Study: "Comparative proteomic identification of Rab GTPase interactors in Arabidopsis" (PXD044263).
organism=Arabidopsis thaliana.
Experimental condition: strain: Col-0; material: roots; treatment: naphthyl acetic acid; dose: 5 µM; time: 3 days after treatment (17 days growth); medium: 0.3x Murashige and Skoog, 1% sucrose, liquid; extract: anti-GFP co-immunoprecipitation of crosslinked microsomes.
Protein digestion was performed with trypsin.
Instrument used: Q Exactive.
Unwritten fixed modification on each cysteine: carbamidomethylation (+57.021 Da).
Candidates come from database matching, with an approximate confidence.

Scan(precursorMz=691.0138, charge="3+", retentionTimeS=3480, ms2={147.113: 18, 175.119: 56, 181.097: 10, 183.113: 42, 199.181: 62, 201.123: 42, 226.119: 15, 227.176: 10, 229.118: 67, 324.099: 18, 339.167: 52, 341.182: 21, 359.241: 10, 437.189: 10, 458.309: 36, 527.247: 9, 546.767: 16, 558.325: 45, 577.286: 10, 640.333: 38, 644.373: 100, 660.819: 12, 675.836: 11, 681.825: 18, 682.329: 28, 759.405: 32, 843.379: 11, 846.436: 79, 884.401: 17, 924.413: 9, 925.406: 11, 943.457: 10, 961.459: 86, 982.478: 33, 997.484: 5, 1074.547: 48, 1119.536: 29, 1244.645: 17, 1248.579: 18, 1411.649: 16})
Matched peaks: 175.12 (y1 +R), 359.24 (y3 +LA), 458.31 (y4 +V), 644.37 (y6 +GE), 759.41 (y7 +D), 846.44 (y8 +S), 961.46 (y9 +D), 1074.55 (y10 +I), 1244.65 (y12 +GI), 229.12 (b2 +ID), 884.40 (b8), 997.48 (b9 +I), 943.46 (y9-H2O), 201.12 (a2), 199.18 (internal II-CO), 227.18 (internal II), 341.18 (internal PDK), 527.25 (internal PDKEG), 640.33 (internal PDKEGI)
Top hit: IDEPDKEGIIDSDGEVLAR
ID confidence: 99%
Monoisotopic mass: 2070.0117 Da
Mass error: +3.8 ppm
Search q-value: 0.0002
Stretches of unproven order: I1-D2, E3-E7, G14-E15, L17-A18